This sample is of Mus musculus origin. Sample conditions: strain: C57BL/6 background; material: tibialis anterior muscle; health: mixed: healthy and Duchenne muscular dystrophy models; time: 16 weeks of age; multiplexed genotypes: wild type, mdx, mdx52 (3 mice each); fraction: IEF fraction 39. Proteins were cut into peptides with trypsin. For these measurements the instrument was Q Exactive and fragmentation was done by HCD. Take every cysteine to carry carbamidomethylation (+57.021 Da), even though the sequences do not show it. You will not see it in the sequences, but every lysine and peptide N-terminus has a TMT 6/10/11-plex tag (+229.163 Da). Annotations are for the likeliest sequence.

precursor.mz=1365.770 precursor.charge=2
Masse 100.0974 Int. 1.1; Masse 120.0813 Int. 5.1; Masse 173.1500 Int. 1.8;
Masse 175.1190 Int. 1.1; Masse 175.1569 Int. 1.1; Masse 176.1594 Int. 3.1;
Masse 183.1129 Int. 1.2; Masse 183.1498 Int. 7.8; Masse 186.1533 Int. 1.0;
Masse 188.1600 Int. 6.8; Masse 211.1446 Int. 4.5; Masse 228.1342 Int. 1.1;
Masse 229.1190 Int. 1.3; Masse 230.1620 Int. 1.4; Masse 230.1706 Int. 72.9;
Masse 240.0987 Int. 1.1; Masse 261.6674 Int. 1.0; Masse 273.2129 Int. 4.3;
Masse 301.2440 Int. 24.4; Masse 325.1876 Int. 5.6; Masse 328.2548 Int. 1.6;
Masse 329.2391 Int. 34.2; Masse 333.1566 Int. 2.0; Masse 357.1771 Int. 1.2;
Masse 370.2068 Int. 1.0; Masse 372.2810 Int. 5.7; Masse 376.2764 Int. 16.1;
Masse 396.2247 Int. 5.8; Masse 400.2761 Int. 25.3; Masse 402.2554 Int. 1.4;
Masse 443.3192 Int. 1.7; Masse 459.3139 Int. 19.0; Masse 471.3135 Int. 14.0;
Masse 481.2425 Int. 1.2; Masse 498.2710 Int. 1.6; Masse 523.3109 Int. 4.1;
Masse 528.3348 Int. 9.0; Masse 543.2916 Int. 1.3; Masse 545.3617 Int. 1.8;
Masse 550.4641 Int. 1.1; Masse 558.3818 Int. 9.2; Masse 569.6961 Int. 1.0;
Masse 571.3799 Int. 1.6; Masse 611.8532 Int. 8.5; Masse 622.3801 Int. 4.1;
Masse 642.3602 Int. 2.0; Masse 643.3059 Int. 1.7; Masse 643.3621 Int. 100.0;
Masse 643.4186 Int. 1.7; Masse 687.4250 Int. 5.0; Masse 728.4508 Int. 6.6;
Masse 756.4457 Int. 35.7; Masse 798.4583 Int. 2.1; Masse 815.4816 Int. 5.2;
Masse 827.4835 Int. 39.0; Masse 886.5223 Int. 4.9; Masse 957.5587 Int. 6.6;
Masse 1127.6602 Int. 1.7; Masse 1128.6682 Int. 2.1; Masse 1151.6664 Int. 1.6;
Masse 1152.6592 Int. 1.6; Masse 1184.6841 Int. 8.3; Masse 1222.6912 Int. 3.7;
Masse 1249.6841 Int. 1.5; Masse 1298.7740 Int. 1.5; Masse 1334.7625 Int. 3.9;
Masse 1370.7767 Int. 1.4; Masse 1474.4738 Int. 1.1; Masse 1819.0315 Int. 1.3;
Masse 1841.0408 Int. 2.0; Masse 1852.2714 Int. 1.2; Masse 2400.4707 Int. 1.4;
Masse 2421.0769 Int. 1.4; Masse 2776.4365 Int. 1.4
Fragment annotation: 643.3621: b_5, 230.1706: cleaved tag, 827.4835: b_7, 756.4457: b_6, 329.2391: b_1, 400.2761: b_2, 301.2440: a_1, 459.3139: y_2-CH4SO, 376.2764: y_1, 471.3135: b_3, 558.3818: y_3-CH4SO, 528.3348: b_4, 1184.6841: y_10-CH4SO, 183.1498: int(PI-CO), 957.5587: y_7-CH4SO, 728.4508: a_6, 396.2247: int(APIN), 372.2810: a_2, 325.1876: int(PIN), 815.4816: y_5-CH4SO, 120.0813: imm. F, 687.4250: y_4-CH4SO, 886.5223: y_6-CH4SO, 211.1446: int(PI), 622.3801: y_3, 523.3109: y_2, 1222.6912: b_11, 1128.6682: y_9-CH4SO isotope, 333.1566: int(NAF), 1127.6602: y_9-CH4SO, 443.3192: a_3, 1151.6664: b_10, 229.1190: int(DL), 543.2916: int(PINAF), 357.1771: int(QEV), 228.1342: int(IN)
Top candidate: VAAGDLAPINAFIGGLAAQEVM(+15.99)K
Estimated confidence: very strong
Chemical formula: C117[13C]8H206N28[15N]2O35S
Theoretical neutral mass: 2729.5192 Da
Matched intensity: 87%
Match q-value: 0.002
Protein match: Ubiquitin-like modifier-activating enzyme 1 (Uba1, Q02053)
Termini: one end was not made by the enzyme
Order not fixed by the main ion series: P8-N10, F12-E20